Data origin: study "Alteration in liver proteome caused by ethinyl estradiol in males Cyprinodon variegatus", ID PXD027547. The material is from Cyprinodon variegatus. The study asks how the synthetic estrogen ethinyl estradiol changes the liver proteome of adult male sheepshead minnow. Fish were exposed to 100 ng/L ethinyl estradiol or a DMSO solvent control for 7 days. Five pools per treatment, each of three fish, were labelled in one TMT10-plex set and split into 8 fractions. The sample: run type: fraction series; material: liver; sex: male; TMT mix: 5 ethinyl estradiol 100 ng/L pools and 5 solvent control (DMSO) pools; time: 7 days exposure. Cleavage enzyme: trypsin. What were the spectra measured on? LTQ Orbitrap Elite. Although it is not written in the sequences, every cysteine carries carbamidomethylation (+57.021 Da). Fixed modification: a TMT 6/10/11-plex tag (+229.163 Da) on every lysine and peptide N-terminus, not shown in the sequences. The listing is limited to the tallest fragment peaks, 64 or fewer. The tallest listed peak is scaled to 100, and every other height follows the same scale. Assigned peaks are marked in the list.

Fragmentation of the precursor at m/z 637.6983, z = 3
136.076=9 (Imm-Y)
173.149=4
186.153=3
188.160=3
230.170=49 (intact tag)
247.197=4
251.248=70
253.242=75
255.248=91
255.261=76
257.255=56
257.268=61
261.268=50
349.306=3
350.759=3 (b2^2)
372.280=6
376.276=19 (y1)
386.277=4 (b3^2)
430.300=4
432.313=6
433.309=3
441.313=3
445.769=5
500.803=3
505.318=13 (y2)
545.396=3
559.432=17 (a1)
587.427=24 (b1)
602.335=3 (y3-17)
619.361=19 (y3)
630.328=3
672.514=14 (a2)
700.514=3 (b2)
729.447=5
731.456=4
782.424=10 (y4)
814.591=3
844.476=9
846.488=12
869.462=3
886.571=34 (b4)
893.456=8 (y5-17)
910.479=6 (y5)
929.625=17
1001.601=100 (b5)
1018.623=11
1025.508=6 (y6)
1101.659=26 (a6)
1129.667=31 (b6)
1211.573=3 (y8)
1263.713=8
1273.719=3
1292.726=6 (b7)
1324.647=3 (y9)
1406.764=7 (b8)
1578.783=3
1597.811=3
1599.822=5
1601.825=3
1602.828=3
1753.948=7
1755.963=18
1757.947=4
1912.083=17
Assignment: KIADDQYNEK
Confidence in the match: secure
Other possibilities: nothing close
Mods: only the fixed ones
Molecular formula: C76[13C]12H142N17[15N]3O26
Monoisotopic mass: 1910.0718 Da
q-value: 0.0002
Protein's organism: Cyprinodon variegatus
Precursor neutral mass: 1910.073 Da
Residues the ladder does not order: none